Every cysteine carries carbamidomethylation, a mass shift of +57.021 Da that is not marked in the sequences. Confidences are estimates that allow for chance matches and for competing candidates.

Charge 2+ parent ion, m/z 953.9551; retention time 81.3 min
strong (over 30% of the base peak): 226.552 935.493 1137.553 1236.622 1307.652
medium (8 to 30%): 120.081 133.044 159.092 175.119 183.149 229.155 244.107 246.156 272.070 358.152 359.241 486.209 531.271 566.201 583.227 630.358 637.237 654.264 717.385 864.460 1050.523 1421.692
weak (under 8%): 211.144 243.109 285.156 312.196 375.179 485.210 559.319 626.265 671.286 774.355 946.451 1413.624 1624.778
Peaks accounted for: 175.119 y1+ +R; 246.156 y2+ +A; 359.241 y3+ +L; 559.319 y5+ +AE; 630.358 y6+ +A; 717.385 y7+ +S; 864.460 y8+ +F; 935.493 y9+ +A; 1050.523 y10+ +D; 1137.553 y11+ +S; 1236.622 y12+ +V; 1307.652 y13+ +A; 1421.692 y14+ +N; 244.107 b2+ +WG; 358.152 b3+ +N; 486.209 b4+ +Q; 671.286 b6+ +NA; 583.227 b5-NH3+; 654.264 b6-NH3+; 243.109 int(NQ); 285.156 int(NAV); 120.081 imm F; 159.092 imm W
Sequence: WGNQNAVSDAFSAAELAR
How sure: secure, 99%
Not ruled out: n/a
Calculated monoisotopic mass: 1905.8969 Da; Precursor mass error: -0.7 ppm; Intensity explained: 70%; Bonds covered: 15 of 17; Source protein: Formiminotransferase-cyclodeaminase (CBS1_04745, A0ABX5QUM4); Location: 135-152; Measured neutral mass: 1905.896 Da; Residues the ladder does not order: W1-G2, A14-E15

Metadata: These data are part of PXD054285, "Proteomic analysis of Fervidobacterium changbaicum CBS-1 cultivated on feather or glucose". The sample was sourced from Fervidobacterium changbaicum. The sample: strain: CBS-1; genome: CP026721. Protein cleavage by trypsin. Spectrometer: Orbitrap Exploris 480.